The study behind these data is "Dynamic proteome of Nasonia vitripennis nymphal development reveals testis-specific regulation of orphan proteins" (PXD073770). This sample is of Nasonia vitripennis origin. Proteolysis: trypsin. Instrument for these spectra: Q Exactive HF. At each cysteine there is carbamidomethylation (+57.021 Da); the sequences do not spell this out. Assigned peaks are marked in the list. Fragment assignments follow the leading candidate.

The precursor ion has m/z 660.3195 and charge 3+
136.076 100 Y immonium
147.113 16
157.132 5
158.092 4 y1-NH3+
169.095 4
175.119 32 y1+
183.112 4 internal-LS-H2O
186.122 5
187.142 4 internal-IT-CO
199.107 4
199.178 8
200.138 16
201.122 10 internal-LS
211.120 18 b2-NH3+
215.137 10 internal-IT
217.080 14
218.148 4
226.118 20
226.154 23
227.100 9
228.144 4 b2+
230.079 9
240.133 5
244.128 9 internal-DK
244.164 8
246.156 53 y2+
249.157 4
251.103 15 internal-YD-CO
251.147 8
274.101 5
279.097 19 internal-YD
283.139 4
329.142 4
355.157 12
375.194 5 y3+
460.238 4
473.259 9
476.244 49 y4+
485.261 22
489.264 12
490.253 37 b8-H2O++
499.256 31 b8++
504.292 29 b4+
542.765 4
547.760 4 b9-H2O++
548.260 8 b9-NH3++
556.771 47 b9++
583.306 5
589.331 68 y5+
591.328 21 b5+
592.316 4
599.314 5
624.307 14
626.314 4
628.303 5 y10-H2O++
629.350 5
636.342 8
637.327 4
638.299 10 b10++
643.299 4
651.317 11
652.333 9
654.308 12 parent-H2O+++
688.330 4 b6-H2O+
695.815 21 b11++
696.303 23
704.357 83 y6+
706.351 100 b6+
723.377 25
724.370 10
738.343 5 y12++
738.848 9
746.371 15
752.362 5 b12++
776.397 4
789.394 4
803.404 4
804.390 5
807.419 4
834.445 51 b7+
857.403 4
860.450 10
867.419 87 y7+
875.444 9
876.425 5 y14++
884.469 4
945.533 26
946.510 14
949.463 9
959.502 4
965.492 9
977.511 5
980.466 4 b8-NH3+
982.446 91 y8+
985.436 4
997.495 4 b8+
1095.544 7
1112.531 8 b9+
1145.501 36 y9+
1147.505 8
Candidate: ARYLSDKYDYDITEAR, probability 99%
Formula: C87H131N23O30
Monoisotopic mass: 1977.9432 Da
Matched intensity: 68%
Bond coverage: 13 of 15
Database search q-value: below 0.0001
Taxon: Nasonia vitripennis
Precursor neutral mass: 1977.937 Da
Stretches of unproven order: A1-R2, Y3-L4